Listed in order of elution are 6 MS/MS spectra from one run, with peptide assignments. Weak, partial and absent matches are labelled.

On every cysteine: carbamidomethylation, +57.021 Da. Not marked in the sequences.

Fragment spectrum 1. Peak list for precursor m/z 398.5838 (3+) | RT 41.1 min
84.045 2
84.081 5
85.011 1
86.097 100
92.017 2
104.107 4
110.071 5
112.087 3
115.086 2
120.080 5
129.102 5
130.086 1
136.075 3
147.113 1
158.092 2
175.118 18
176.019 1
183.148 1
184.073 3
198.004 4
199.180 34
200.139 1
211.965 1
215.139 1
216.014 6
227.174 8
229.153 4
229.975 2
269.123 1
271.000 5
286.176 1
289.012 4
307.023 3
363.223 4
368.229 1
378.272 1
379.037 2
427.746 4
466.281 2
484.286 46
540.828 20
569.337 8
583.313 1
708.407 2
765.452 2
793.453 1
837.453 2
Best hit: LLLERPSPIR
P(correct): 0.99
Formula: C54H96N16O14
What each peak is: 175.118 -> y1; 569.337 -> y5; 363.223 -> y6++; 427.746 -> y7++; 484.286 -> y8++; 540.828 -> y9++; 227.174 -> b2; 158.092 -> y1-NH3; 368.229 -> y3-NH3; 708.407 -> y6-NH3; 837.453 -> y7-NH3; 199.180 -> a2; 84.045 -> imm(E-H2O); 86.097 -> imm(L/I); 112.087 -> imm(R-NH3)

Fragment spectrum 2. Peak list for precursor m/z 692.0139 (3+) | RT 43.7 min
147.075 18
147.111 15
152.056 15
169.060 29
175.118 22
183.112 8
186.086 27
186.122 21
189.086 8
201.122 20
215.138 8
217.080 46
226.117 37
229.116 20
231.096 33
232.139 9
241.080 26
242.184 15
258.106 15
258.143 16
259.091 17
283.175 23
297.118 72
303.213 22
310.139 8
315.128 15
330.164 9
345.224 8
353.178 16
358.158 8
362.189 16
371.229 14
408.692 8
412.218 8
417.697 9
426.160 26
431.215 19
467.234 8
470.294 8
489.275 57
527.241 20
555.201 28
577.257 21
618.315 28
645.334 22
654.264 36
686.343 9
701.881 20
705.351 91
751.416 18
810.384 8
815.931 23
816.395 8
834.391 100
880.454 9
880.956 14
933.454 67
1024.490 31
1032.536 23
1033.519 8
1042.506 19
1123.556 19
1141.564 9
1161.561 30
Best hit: EGQEEVLKEVVESEGERK
P(correct): 0.99
Formula: C86H144N24O35
What each peak is: 147.111 -> y1; 303.213 -> y2; 489.275 -> y4; 618.315 -> y5; 705.351 -> y6; 353.178 -> y6++; 834.391 -> y7; 417.697 -> y7++; 933.454 -> y8; 467.234 -> y8++; 1032.536 -> y9; 1161.561 -> y10; 645.334 -> y11++; 701.881 -> y12++; 751.416 -> y13++; 815.931 -> y14++; 880.454 -> y15++; 315.128 -> b3; 1042.506 -> b9; 1141.564 -> b10; 816.395 -> y7-H2O; 408.692 -> y7-H2O++; 169.060 -> b2-H2O; 297.118 -> b3-H2O; 426.160 -> b4-H2O; 555.201 -> b5-H2O; 654.264 -> b6-H2O; 1024.490 -> b9-H2O; 1123.556 -> b10-H2O; 686.343 -> parent-NH3+++; 186.086 -> internal GQ; 189.086 -> internal ES-CO; 201.122 -> internal EV-CO; 217.080 -> internal ES; 229.116 -> internal EV; 231.096 -> internal EE-CO; 241.080 -> internal EE-H2O; 242.184 -> internal LK; 258.106 -> internal QE; 258.143 -> internal KE; 259.091 -> internal EE; 358.158 -> internal EEV; 371.229 -> internal LKE; 470.294 -> internal EVLK; 880.956 -> y15++ M+1

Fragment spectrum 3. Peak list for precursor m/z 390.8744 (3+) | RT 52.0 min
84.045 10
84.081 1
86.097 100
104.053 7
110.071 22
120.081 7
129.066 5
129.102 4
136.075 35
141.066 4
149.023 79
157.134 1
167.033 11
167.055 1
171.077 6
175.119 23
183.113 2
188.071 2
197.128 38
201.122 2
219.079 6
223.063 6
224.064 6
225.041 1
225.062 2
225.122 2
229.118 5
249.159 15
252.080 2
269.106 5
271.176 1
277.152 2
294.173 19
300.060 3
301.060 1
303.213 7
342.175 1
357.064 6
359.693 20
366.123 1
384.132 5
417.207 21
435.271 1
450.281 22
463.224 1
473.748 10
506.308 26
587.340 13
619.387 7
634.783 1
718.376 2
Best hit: [Gln->pyro-Glu]-QLLDMHFKR
P(correct): 0.99
Formula: C53H83N15O13S
What each peak is: 175.119 -> y1; 303.213 -> y2; 450.281 -> y3; 587.340 -> y4; 294.173 -> y4++; 718.376 -> y5; 359.693 -> y5++; 417.207 -> y6++; 473.748 -> y7++; 225.122 -> b2; 84.045 -> a1; 197.128 -> a2; 201.122 -> internal LD-CO; 229.118 -> internal LD; 269.106 -> internal MH; 384.132 -> internal DMH; 84.081 -> imm(K-NH3); 86.097 -> imm(L/I); 104.053 -> imm(M); 110.071 -> imm(H); 120.081 -> imm(F)

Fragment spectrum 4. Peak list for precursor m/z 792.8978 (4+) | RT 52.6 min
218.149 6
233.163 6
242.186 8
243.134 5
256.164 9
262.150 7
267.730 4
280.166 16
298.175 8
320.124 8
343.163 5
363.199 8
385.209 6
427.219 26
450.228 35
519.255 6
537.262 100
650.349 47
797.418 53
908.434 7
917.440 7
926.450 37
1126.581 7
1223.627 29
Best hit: ALAEADSTKKEEETNSQLPSLEFLSSTSR
P(correct): 0.90
Formula: C133H218N36O53
What each peak is: 262.150 -> y2; 363.199 -> y3; 450.228 -> y4; 537.262 -> y5; 650.349 -> y6; 797.418 -> y7; 926.450 -> y8; 1126.581 -> y10; 1223.627 -> y11; 256.164 -> b3; 385.209 -> b4; 519.255 -> y5-H2O; 908.434 -> y8-H2O; 243.134 -> internal LE; 280.166 -> internal LPS-H2O; 298.175 -> internal LPS; 427.219 -> internal PSLE

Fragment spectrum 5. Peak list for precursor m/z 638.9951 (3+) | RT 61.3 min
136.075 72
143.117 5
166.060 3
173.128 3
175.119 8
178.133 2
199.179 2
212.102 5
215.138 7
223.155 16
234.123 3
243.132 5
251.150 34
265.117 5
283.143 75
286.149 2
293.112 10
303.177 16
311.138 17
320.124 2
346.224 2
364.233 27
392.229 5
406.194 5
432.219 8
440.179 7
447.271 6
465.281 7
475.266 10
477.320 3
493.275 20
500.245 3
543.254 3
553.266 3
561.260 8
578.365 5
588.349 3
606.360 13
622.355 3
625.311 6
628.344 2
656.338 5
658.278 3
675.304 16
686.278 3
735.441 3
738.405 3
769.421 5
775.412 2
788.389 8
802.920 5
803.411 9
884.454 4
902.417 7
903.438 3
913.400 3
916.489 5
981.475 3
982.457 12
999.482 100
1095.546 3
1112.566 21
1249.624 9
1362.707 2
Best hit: FYQLELVNRETNFNK
P(correct): 0.55
What each peak is: 802.920 -> y13++; 884.454 -> y14++; 311.138 -> b2; 283.143 -> a2; 136.075 -> imm(Y)

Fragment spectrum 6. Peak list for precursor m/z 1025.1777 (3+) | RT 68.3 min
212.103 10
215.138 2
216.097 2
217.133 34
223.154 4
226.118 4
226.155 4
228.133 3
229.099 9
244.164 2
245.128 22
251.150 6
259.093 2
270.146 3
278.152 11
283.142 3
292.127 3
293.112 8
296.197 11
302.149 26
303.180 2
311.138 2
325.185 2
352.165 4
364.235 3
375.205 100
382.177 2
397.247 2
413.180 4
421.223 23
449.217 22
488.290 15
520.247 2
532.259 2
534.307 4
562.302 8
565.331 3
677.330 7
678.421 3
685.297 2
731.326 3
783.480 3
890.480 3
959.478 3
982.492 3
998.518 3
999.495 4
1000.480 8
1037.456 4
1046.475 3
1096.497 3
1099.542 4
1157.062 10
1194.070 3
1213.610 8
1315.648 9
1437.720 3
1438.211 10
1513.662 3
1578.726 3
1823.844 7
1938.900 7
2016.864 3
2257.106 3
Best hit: AQPFGFIDSDTDAEEERIPATPVVIPMK
P(correct): 0.90
Formula: C137H213N33O45S
What each peak is: 278.152 -> y2; 375.205 -> y3; 488.290 -> y4; 783.480 -> y7; 890.480 -> y16++; 998.518 -> y18++; 1099.542 -> y20++; 1157.062 -> y21++; 1213.610 -> y22++; 1315.648 -> y24++; 1437.720 -> y26++; 270.146 -> internal PAT; 296.197 -> internal PVV; 302.149 -> internal PFG; 352.165 -> internal FGF; 449.217 -> internal PFGF; 562.302 -> internal PFGFI; 565.331 -> internal PATPVV; 677.330 -> internal PFGFID; 1438.211 -> y26++ M+1

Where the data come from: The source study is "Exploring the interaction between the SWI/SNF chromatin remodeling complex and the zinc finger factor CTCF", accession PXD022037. This sample is of Homo sapiens origin. Affinity purification mass spectrometry of CTCF immunoprecipitates from a Wilms tumour cell line overexpressing CTCF, to map co-associated SWI/SNF chromatin remodeling complex subunits. Lysates were treated with or without Benzonase to remove DNA/RNA-mediated associations, and an IgG immunoprecipitation served as negative control. Recorded for this sample: strain: WiT49; material: cell lysate immunoprecipitate; genotype: CTCF overexpression; treatment: anti-CTCF immunoprecipitation; lysate pretreatment: none. Enzyme used for proteolysis: trypsin. Setup: Q Exactive HF, HCD.